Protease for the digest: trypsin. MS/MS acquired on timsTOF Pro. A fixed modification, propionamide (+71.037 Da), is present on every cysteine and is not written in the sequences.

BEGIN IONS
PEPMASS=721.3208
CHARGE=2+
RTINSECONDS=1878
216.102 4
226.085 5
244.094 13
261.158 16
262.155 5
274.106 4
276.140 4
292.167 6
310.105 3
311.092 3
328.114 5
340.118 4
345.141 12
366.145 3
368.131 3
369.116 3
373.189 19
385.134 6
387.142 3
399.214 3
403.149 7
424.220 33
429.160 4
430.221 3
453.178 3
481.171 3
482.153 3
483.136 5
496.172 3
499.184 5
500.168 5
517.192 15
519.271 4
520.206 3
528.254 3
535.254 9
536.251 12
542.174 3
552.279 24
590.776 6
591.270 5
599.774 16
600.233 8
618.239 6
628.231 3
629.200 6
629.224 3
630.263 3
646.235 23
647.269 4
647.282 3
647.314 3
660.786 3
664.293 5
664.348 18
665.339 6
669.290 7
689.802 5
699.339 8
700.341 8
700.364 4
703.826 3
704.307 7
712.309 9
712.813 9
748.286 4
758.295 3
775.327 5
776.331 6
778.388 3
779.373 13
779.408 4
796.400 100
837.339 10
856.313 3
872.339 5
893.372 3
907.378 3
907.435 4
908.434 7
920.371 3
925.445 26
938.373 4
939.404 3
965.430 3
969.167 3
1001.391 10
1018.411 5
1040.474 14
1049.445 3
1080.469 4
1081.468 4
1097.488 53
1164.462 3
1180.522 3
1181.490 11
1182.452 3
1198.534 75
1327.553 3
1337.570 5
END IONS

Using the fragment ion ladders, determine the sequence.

For the precursor at m/z 721.3208 in charge state 2+, the neutral mass is 1440.627 Da.

The y series goes from the C-terminus, and its starting value is water plus a proton (19.018):
y2 261.158: +242.140 = a gap that fits E + L/I, or K + N (order open)
y3 424.220: +163.062 = Y
y4 552.279: +128.059 = Q
y5 699.339: +147.060 = F
y6 796.400: +97.061 = P
y7 925.445: +129.045 = E
y8 1040.474: +115.029 = D
y9 1097.488: +57.014 = G
y10 1198.534: +101.046 = T
Gap from the last y ion to MH+: 243.10 = a gap that fits D + Q, or E + N, or G + W (order open)

We read the b series from the N-terminus, starting from a proton (1.007):
b2 244.094: +243.087 = a gap that fits D + Q, or E + N, or G + W (order open)
b3 345.141: +101.047 = T
b5 517.192: +172.051 = a gap that fits D + G (order open)
b6 646.235: +129.043 = E
b 1018.411: +372.176 = perhaps W + W
b 1181.490: +163.079 = Y
Whole peptide (MH+, less water) minus the last b ion: 242.13 = a gap that fits E + L/I, or K + N (order open)

These singly charged ions give only part of the sequence: <243.087>TGDEPFQY<242.140>.

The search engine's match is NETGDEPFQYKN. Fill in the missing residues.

243.087 Da is NE, whose residues add up to 243.086.
242.140 Da is KN, whose residues add up to 242.138.
Total: 1440.616 Da calculated, 1440.627 Da from the precursor.

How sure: very strong
Explained peaks:
- y2, 261.158
- y3, 424.220
- y4, 552.279
- y5, 699.339
- y6, 796.400
- y7, 925.445
- y8, 1040.474
- y9, 1097.488
- y10, 1198.534
- y10^2, 599.774
- y11^2, 664.293
- b2, 244.094
- b3, 345.141
- b5, 517.192
- b6, 646.235
- b9, 1018.411
- b10, 1181.490
- y4-NH3, 535.254
- y6-NH3, 779.373
- y7-H2O, 907.435
- y9-NH3, 1080.469
- y10-H2O, 1180.522
- y10-H2O^2, 590.776
- y10-NH3^2, 591.270
- b2-H2O, 226.085
- b3-NH3, 328.114
- b4-NH3, 385.134
- b5-H2O, 499.184
- b5-NH3, 500.168
- b6-H2O, 628.231
- b6-NH3, 629.200
- b8-H2O, 872.339
- b9-NH3, 1001.391
- b10-NH3, 1164.462
- a2, 216.102
- a6, 618.239
- prec-H2O^2, 712.309
- prec-NH3^2, 712.813
- int TGD, 274.106
- int YK, 292.167
- int PFQ, 373.189
- int ETGD, 403.149
- int PFQY, 536.251
- int PFQYK, 664.348
- y9-NH3 isotope, 1081.468